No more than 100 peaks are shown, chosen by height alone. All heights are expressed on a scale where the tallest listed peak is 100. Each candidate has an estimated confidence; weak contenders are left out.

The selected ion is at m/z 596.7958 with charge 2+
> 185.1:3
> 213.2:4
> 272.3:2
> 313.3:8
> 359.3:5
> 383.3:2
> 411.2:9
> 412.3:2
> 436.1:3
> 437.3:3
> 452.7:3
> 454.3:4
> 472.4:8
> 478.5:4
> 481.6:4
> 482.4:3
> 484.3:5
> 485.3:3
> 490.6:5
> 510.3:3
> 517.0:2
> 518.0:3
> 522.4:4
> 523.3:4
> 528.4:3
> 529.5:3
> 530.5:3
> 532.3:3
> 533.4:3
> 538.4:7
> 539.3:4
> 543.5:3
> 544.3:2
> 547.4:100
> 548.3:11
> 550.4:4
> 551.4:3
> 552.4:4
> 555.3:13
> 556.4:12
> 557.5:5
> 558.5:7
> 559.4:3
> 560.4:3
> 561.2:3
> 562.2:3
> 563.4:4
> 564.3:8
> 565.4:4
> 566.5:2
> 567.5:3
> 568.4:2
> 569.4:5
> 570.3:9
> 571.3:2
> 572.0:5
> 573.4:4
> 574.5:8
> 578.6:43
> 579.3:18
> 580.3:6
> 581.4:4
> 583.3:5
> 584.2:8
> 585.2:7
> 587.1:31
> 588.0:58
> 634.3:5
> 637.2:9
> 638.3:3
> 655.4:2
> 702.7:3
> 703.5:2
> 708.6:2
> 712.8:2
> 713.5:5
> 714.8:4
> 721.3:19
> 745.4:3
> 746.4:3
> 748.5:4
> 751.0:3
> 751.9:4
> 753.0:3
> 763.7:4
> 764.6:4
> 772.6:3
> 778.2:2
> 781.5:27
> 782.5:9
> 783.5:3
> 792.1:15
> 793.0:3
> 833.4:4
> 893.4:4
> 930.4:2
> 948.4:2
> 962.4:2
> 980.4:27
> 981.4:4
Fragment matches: 634.3: y5; 721.3: y6; 792.1: y7; 893.4: y8; 980.4: y9; 213.2: b2; 472.4: b5; 962.4: y9-H2O; 383.3: b4-H2O; 454.3: b5-H2O; 185.1: a2; 272.3: a3; 547.4: y4 or y10++; 588.0: precursor-H2O++; 793.0: y7 isotope; 981.4: y9 isotope
Shortlist: {"VISTASSNEER": "confident"}
Calculated monoisotopic mass: 1191.5731 Da | Share of listed intensity explained: 36% | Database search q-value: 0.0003

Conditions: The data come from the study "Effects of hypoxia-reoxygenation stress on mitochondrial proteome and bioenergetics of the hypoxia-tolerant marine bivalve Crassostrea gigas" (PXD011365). The sample material stems from Magallana gigas. Conditions of this sample: material: gill mitochondria; extract: phosphoprotein-enriched mitochondrial proteins. The protein sample was treated with trypsin for digestion. Fragment tolerance: 0.5 m/z.